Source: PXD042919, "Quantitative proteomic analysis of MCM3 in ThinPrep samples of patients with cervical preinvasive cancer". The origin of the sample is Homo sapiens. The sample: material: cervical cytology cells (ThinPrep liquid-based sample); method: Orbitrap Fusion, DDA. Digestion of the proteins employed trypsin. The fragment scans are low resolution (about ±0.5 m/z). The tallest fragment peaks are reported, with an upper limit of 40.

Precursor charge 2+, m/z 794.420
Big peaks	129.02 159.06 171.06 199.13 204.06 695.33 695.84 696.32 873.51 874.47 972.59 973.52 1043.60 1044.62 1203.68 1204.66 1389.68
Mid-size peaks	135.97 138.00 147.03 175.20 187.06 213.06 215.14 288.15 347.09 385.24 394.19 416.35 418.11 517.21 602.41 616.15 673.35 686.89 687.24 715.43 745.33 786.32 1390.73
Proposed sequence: VVWC[Carbamidomethyl]AVGE[Methyl]QELRK (confidence 55%) / VVWC[Carbamidomethyl]AVGEQE[Methyl]LRK (confidence 30%)
Positional isomers that this scan does not fully resolve.
Protein: Lactotransferrin (LTF, P02788) | Organism: Homo sapiens | Precursor neutral mass: 1586.825 Da
Ions assigned (top candidate): [(147.03, "y1"), (159.06, "immonium W"), (171.06, "a2"), (199.13, "b2"), (385.24, "b3"), (416.35, "y3"), (517.21, "a4"), (602.41, "y10^2"), (616.15, "b5"), (673.35, "y5"), (695.33, "y11^2"), (715.43, "b6"), (745.33, "y12^2"), (873.51, "y7"), (874.47, "y7 M+1"), (972.59, "y8"), (973.52, "y8 M+1"), (1043.60, "y9"), (1044.62, "y9 M+1"), (1203.68, "y10"), (1204.66, "y10 M+1"), (1389.68, "y11"), (1390.73, "y11 M+1")]